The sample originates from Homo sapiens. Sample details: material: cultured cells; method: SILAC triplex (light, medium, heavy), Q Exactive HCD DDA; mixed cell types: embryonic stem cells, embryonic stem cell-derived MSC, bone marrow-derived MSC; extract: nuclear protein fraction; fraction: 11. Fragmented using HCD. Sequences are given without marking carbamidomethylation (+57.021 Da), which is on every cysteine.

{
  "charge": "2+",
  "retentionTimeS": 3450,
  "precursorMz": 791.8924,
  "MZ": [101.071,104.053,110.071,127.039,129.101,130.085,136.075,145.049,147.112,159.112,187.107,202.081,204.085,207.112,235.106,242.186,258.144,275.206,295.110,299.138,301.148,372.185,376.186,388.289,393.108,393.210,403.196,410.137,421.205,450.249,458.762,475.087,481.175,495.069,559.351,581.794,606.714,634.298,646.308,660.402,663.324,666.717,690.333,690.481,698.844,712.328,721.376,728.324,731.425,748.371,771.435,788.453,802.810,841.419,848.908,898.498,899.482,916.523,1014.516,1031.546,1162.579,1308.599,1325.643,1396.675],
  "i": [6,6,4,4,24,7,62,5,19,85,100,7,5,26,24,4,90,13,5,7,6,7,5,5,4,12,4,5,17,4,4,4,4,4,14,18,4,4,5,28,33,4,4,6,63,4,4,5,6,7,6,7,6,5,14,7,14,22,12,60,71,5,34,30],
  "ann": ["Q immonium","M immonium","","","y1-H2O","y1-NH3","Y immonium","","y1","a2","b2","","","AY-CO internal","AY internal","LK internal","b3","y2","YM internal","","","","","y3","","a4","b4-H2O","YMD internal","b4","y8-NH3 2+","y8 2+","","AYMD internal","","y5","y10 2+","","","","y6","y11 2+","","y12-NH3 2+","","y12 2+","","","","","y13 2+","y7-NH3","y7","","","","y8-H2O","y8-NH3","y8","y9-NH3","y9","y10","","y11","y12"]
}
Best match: SVAYMDQQTGNLKK, firm
Modifications: none | Calculated monoisotopic mass: 1581.7821 Da | Explained intensity: 88% | Bonds covered: 12 of 13 | Residues the ladder does not order: G10-N11